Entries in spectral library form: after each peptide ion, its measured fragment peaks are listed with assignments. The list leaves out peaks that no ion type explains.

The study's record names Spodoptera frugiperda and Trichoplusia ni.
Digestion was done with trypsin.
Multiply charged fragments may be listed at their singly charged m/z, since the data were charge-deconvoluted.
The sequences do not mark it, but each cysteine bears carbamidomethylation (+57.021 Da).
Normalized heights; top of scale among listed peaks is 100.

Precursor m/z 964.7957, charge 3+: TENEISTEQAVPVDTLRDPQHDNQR
{175.119, 8} y1
{203.102, 13} a2
{213.086, 2} b2-H2O
{216.098, 6} internal EN-CO
{226.082, 10} internal EN-H2O
{231.097, 21} b2
{244.092, 28} internal EN
{312.155, 2} internal PVD
{327.129, 4} b3-H2O
{339.165, 3} internal NEI-H2O
{345.140, 14} b3
{357.176, 11} internal NEI
{373.134, 4} internal ENE
{417.220, 32} y3
{446.186, 7} a4
{456.168, 4} b4-H2O
{457.156, 7} b4-NH3
{474.182, 29} b4
{486.270, 4} internal DTLR
{532.247, 3} y4
{559.269, 4} a5
{587.267, 4} b5
{669.306, 3} y5
{877.391, 4} y7-NH3
{894.419, 79} y7
{1009.439, 2} y8
{1210.103, 8} y21^2+
{1274.616, 4} y22^2+
{1379.673, 47} y11
{1494.702, 4} y12
{1673.799, 13} y14-NH3
{1690.821, 69} y14
{1860.925, 25} y16
{1971.960, 17} y17-NH3
{1988.986, 21} y17
{2100.014, 8} y18-H2O
{2118.026, 20} y18
{2201.056, 5} y19-H2O
{2219.075, 29} y19
{2288.089, 17} y20-H2O
{2306.107, 100} y20
{2662.268, 8} y23
Match confidence: secure

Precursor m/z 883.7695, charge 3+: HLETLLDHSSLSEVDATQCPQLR
{110.072, 100} H immonium
{175.119, 50} y1
{201.123, 9} internal SL
{223.155, 39} a2
{226.119, 13} internal PQ
{230.114, 13} internal TQ
{251.151, 57} b2
{362.182, 14} b3-H2O
{496.293, 8} y4-NH3
{513.315, 26} y4
{673.346, 23} y5
{801.410, 14} y6
{822.438, 24} b7
{838.917, 8} b15^2+
{902.450, 32} y7
{931.504, 8} a8
{959.501, 16} b8
{973.490, 40} y8
{1028.516, 12} b9-H2O
{1046.529, 25} b9
{1088.516, 55} y9
{1115.549, 38} b10-H2O
{1133.557, 20} b10
{1187.586, 15} y10
{1228.633, 18} b11-H2O
{1246.644, 12} b11
{1315.669, 24} b12-H2O
{1316.630, 8} y11
{1333.683, 13} b12
{1403.655, 27} y12
{1444.703, 22} b13-H2O
{1462.715, 14} b13
Match confidence: secure